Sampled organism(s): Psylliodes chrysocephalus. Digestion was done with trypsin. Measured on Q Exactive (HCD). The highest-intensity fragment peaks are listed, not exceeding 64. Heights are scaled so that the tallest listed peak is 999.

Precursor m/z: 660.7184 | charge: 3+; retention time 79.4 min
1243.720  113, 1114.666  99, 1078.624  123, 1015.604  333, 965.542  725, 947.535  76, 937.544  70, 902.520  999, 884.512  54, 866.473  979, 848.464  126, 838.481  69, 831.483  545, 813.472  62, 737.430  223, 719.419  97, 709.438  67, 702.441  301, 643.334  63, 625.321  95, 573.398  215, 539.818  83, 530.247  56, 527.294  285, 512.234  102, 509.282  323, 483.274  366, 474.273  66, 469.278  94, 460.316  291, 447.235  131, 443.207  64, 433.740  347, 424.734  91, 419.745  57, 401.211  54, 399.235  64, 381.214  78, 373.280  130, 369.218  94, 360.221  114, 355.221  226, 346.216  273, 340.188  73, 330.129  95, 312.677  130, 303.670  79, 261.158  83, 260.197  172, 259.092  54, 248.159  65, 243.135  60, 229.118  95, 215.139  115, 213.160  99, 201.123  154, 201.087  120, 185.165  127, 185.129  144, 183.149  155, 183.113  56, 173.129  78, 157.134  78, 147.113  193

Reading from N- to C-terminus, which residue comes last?
Lysine [K].

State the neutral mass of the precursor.
That works out to 1979.133 Da: (m/z − 1.00728) × 3.

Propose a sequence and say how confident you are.
ELRQPIEVLAEEISLLK
Estimated probability: 0.99

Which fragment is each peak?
{"902.520": "y8", "866.473": "b7", "965.542": "b8", "831.483": "y7", "483.274": "b8²⁺", "433.740": "b7²⁺", "1015.604": "y9", "509.282": "b4-H2O", "702.441": "y6", "460.316": "y4", "527.294": "b4", "737.430": "b6", "573.398": "y5", "147.113": "y1", "260.197": "y2", "201.123": "IS internal", "185.129": "LA internal", "373.280": "y3", "312.677": "b5²⁺", "185.165": "VL-CO internal", "848.464": "b7-H2O", "1078.624": "b9", "201.087": "AE internal", "215.139": "a2", "1243.720": "y11", "213.160": "VL internal", "1114.666": "y10", "719.419": "b6-H2O", "229.118": "EV internal", "330.129": "AEE internal", "369.218": "b6²⁺", "424.734": "b7-H2O²⁺", "539.818": "b9²⁺", "303.670": "b5-H2O²⁺", "173.129": "IS-CO internal", "157.134": "LA-CO internal", "947.535": "b8-H2O", "340.188": "PIE internal", "937.544": "a8", "838.481": "a7", "709.438": "a6", "474.273": "b8-H2O²⁺", "399.235": "b3", "813.472": "y7-H2O", "243.135": "b2", "183.113": "IS-H2O internal", "259.092": "EE internal", "884.512": "y8-H2O"}

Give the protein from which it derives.
Myosin light chain kinase, smooth muscle (PSYICH_LOCUS3362, A0A9P0G9M1), residues 6055 to 6071.

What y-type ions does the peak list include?
y1, y2, y3, y4, y5, y6, y7, y8, y9, y10 and y11.

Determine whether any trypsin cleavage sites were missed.
1 altogether: after R3.